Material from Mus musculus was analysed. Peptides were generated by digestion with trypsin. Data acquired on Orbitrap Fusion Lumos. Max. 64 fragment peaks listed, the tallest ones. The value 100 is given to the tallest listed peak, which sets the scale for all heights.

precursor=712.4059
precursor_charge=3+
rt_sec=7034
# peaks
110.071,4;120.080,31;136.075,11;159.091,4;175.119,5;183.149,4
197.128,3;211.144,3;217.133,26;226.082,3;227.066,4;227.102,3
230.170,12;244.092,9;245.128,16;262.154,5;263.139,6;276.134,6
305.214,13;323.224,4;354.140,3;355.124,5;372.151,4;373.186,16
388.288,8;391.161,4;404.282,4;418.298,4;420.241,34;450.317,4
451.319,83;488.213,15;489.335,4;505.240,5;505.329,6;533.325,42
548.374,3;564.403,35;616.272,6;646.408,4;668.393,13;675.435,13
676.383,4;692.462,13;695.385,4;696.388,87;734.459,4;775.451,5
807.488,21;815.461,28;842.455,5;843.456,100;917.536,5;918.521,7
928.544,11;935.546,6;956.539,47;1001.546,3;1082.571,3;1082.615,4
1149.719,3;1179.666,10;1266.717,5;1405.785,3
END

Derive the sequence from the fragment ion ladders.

Precursor neutral mass is 2134.196 Da (m/z 712.4059, charge state 3+).

y-ion ladder, read starting at the C-terminus, from H2O plus a proton (19.018):
y1 451.319: +432.301 = K(+304.21)
y2 564.403: +113.084 = L/I
y3 692.462: +128.059 = Q
y4 807.488: +115.026 = D
y5 935.546: +128.058 = Q
y6 1082.615: +147.069 = F
y7 1179.666: +97.051 = P
Spacing between the final y ion and MH+: 955.54 = an unresolved gap

Beginning at a proton (1.007), read the b ions from the N-terminus:
b1 420.241: +419.234 = D with the terminal +304.21
b2 533.325: +113.084 = L/I
b3 696.388: +163.063 = Y
b4 843.456: +147.068 = F
b5 956.539: +113.083 = L/I

The match is (tmtpro)-DIYFLPFQDQLK(tmtpro) (calculated mass 2134.196 Da). The mass differences alone cannot distinguish L from I.

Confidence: 99%
Assigned peaks:
120.080	imm(F)
136.075	imm(Y)
183.149	int. LP-CO
211.144	int. LP
217.133	int. PF-CO
244.092	int. QD
245.128	int. PF
276.134	int. FQ
305.214	tag ion
372.151	int. QDQ
373.186	int. PFQ
391.161	int. FQD
420.241	b1
451.319	y1
488.213	int. PFQD
505.329	a2
533.325	b2
564.403	y2
616.272	int. PFQDQ
668.393	a3
675.435	y3-NH3
692.462	y3
696.388	b3
807.488	y4
815.461	a4
843.456	b4
917.536	y5-H2O
918.521	y5-NH3
928.544	a5
935.546	y5
956.539	b5
1082.615	y6
1179.666	y7